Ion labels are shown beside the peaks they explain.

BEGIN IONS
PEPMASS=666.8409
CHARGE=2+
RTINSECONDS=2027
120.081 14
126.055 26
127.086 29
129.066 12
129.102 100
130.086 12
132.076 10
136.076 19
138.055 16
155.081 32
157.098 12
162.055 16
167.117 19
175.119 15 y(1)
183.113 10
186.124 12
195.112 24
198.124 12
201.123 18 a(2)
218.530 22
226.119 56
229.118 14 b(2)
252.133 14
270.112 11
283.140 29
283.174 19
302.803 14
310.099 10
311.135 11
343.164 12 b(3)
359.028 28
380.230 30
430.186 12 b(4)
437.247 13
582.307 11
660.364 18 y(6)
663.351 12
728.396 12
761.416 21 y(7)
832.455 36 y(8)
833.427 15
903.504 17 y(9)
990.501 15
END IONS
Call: IDNSAATGEVSIR
Probability correct: 99%
Calculated monoisotopic mass: 1331.6681 Da
Share of listed intensity explained: 19%
Bonds covered: 7 of 12
Neutral mass: 1331.667 Da

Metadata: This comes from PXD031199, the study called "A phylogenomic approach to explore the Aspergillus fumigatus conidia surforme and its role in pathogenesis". Recorded for this sample: material: conidial surface peptides (trypsin shaving); medium: potato dextrose agar. Protein cleavage by trypsin. Spectrometer: Q Exactive HF.